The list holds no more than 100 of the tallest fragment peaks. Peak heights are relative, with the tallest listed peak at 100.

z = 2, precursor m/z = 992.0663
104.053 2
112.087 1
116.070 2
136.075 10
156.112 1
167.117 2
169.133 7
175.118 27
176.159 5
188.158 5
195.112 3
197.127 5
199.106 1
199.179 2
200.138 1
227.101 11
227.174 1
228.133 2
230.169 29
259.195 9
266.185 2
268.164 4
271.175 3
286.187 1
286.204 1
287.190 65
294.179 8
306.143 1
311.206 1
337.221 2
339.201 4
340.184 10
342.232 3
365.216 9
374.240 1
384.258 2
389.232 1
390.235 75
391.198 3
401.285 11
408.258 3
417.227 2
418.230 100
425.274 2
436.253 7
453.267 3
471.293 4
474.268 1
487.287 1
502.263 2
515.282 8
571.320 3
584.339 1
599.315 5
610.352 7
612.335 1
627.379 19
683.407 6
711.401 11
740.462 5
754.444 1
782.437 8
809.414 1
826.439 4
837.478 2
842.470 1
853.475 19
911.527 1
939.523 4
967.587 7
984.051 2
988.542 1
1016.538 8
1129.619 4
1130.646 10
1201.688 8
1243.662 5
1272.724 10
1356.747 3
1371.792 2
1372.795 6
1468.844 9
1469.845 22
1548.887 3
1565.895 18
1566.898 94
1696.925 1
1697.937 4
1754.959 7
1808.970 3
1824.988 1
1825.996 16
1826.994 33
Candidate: [+229.1629]-GMPPVAAYLNIPEIIR
How sure: almost certain
Elemental formula: C89[13C]4H152N21[15N]O23S; Calculated mass: 1982.1226 Da; Error: -2.3 ppm; Cleavages seen: 13 of 15; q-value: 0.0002; Order not fixed by the main ion series: P12-E13
Explained peaks: 104.053 is M immonium, 112.087 is R-NH3 immonium, 136.075 is Y immonium, 167.117 is int. PP-CO, 169.133 is int. PV-CO, 175.118 is y1, 195.112 is int. PP, 197.127 is int. PV, 199.106 is int. PE-CO, 199.179 is int. II-CO, 200.138 is int. LN-CO, 227.101 is int. PE, 227.174 is int. II, 228.133 is int. LN, 230.169 is whole tag, 259.195 is a1, 268.164 is int. PVA, 271.175 is y2-NH3, 287.190 is b1, 294.179 is int. PPV, 306.143 is int. AAY, 339.201 is int. PVAA, 340.184 is int. IPE, 365.216 is int. PPVA, 384.258 is y3-NH3, 390.235 is a2, 391.198 is int. YLN, 401.285 is y3, 418.230 is b2, 436.253 is int. PPVAA, 453.267 is int. IPEI, 487.287 is a3, 502.263 is int. PVAAY, 515.282 is b3, 584.339 is a4, 599.315 is int. PPVAAY, 610.352 is y5-NH3, 612.335 is b4, 627.379 is y5, 683.407 is a5, 711.401 is b5, 740.462 is y6, 754.444 is a6, 782.437 is b6, 837.478 is y7-NH3, 853.475 is b7, 967.587 is y8, 988.542 is a8, 1016.538 is b8, 1129.619 is b9, 1130.646 is y9, 1201.688 is y10, 1243.662 is b10, 1272.724 is y11, 1356.747 is b11, 1371.792 is y12, 1468.844 is y13, 1565.895 is y14, 1696.925 is y15

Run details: Sampled organism(s): Nematostella vectensis. Conditions of this sample: material: decellularized mesoglea (extracellular matrix). Peptides were generated by digestion with trypsin. MS instrument: Q Exactive.